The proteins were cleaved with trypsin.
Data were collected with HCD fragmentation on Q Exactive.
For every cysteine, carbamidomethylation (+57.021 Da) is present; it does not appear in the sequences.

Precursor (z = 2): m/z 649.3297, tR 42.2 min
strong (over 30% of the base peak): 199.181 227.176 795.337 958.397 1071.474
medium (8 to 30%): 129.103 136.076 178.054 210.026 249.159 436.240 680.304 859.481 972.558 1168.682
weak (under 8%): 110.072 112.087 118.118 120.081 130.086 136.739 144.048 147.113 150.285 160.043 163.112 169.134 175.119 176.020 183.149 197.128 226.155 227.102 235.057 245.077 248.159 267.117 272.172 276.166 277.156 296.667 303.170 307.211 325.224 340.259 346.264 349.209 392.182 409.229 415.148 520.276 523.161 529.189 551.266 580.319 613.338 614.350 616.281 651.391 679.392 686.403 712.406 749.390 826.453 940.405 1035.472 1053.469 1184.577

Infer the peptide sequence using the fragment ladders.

With a charge of 2+, the precursor at m/z 649.3297 amounts to 1296.645 Da as a neutral molecule.

y ions, from the C-terminus, starting at water plus a proton (19.018):
y1 147.113: +128.095 = K
y2 248.159: +101.046 = T
y3 349.209: +101.050 = T
y4 436.240: +87.031 = S
y5 551.266: +115.026 = D
y6 680.304: +129.038 = E
y7 795.337: +115.033 = D
y8 958.397: +163.060 = Y
y9 1071.474: +113.077 = L/I
y10 1184.577: +113.103 = L/I
Delta mass, final y ion to intact peptide (MH+): 113.08 = L/I

b series, N-terminal residue first, counted from a proton (1.007):
b2 227.176: +226.169 = a gap consistent with L/I + L/I
b3 340.259: +113.083 = L/I

The matching peptide is LILYDEDSTTK; 1296.645 Da is its calculated mass. The masses do not tell L from I, so that choice is not read from the ladders.

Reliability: high, 99%
Fragment assignments:
129.10 → y1-H2O
130.09 → y1-NH3
136.08 → immonium Y
147.11 → y1
199.18 → a2
227.18 → b2
245.08 → internal DE
248.16 → y2
249.16 → internal LY-CO
277.16 → internal LY
340.26 → b3
349.21 → y3
392.18 → internal LYD
436.24 → y4
551.27 → y5
680.30 → y6
795.34 → y7
958.40 → y8
1053.47 → y9-H2O
1071.47 → y9
1184.58 → y10